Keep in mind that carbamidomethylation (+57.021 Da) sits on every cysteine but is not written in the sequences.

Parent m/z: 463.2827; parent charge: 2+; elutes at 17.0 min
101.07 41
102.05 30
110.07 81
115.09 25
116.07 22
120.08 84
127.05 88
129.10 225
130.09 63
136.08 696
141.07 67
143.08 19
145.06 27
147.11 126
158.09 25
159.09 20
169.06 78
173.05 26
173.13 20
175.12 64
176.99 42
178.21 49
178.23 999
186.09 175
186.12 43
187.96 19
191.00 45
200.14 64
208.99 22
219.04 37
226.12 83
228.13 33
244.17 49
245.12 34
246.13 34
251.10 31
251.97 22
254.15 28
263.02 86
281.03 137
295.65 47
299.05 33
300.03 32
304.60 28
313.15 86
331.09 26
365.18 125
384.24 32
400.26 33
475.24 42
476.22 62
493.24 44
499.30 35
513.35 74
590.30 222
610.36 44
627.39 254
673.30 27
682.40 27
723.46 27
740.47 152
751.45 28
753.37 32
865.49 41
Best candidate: ANINLRPK
Conf.: almost certain, 99%
Calculated mass: 924.5505 Da
Backbone bonds with an ion: 5 of 7
Assigned peaks: 147.11 y1+ | 244.17 y2+ | 513.35 y4+ | 627.39 y5+ | 740.47 y6+ | 186.09 b2+ | 682.40 b6+ | 129.10 y1-H2O+ | 130.09 y1-NH3+ | 610.36 y5-NH3+ | 169.06 b2-NH3+ | 158.09 a2+ | 384.24 internal NLR

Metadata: Sample organism: Arabidopsis thaliana. Sample details: strain: Col-0; method: IP-MS, 140 min gradient, Orbitrap. Digested with trypsin. The data were collected using HCD fragmentation.